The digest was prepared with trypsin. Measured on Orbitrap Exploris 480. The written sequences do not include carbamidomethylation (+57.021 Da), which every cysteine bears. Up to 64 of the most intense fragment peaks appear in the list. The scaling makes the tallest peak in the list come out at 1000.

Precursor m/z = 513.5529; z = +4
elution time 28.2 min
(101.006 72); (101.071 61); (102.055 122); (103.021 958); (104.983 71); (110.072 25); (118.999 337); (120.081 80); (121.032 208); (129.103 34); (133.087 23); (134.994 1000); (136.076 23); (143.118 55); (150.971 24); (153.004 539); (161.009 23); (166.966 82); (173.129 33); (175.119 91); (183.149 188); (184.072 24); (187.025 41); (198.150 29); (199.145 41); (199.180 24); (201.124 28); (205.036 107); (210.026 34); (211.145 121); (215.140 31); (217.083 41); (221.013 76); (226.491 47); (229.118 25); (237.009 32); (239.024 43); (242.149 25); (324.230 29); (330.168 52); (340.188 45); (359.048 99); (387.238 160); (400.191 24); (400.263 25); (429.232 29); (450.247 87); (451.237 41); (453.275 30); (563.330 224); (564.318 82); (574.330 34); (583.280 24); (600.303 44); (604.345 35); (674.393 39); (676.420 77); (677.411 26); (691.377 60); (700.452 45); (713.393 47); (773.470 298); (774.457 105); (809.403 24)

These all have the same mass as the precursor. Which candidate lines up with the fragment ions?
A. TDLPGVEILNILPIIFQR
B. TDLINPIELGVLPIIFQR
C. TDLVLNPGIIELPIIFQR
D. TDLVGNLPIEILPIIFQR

D = TDLVGNLPIEILPIIFQR. Counting the matched b and y ions gives 8 for A, 8 for B, 9 for C and 11 for D.

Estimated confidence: 0.99
Fragment assignments: 773.470 -> y6; 563.330 -> y4; 387.238 -> y6++; 102.055 -> Imm-E; 774.457 -> y13-H2O++; 175.119 -> y1; 450.247 -> y3; 120.081 -> Imm-F; 676.420 -> y5; 101.071 -> Imm-Q; 330.168 -> b3; 713.393 -> b7; 340.188 -> PIE internal; 600.303 -> b6; 217.083 -> b2; 453.275 -> LPIE internal; 429.232 -> b4; 324.230 -> LPI internal; 583.280 -> b6-NH3